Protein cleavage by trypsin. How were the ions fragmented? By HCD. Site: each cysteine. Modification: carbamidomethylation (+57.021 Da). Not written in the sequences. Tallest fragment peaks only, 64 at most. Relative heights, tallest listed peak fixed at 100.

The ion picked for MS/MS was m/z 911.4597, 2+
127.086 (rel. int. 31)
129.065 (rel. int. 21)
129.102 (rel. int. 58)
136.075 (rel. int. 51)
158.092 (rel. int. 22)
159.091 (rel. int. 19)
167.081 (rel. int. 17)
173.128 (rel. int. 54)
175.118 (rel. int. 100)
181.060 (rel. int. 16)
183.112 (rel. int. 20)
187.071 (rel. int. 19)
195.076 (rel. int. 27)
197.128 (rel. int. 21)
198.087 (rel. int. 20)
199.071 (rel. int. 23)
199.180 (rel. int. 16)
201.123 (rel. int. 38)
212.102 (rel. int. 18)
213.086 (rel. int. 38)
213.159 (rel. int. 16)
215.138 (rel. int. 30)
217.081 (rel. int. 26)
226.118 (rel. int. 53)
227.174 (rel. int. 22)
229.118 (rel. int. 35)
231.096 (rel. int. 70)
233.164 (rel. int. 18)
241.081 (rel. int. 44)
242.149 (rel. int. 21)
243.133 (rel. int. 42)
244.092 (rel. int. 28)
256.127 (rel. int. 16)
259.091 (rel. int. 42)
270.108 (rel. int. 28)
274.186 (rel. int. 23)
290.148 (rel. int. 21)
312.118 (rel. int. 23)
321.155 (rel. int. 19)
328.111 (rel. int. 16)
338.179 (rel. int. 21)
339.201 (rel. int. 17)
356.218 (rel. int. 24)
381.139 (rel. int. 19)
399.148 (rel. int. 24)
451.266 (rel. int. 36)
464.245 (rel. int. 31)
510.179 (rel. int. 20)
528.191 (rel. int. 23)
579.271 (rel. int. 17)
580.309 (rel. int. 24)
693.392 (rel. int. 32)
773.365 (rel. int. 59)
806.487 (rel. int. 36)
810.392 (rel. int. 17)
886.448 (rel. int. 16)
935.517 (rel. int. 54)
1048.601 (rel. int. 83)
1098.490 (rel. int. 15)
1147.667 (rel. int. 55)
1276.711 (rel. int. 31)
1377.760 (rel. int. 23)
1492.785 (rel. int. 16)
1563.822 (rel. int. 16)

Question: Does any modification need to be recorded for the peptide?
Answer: No, none.

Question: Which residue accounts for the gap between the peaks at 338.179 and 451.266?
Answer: The distance between the peaks is 113.087, which fits the residue mass of leucine or isoleucine (L/I), 113.084.

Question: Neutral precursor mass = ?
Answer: Neutral mass = 2 × (m/z − 1.00728) = 1820.905 Da.

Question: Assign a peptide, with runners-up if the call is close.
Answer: EEADTEVLEILELYR (firm, 99%)

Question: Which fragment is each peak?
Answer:
  175.118 y1
  1048.601 y8
  231.096 a2
  1147.667 y9
  935.517 y7
  136.075 immonium Y
  241.081 b2-H2O
  243.133 int LE
  259.091 b2
  201.123 int EV-CO
  451.266 y3
  229.118 int EV
  693.392 y5
  1276.711 y10
  215.138 int LE-CO
  217.081 int DT
  580.309 y4
  356.218 int LEI
  528.191 b5-H2O
  312.118 b3-H2O
  199.071 int DT-H2O
  1377.760 y11
  227.174 int IL
  158.092 y1-NH3
  338.179 y2
  321.155 y2-NH3
  187.071 int AD
  1492.785 y12
  199.180 int IL-CO
  1563.822 y13
  213.159 int VL

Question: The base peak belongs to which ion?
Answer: The peak at m/z 175.118 is y1: the last residue (R), charge 1+.

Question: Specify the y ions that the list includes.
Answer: y1, y2, y3, y4, y5, y7, y8, y9, y10, y11, y12 and y13.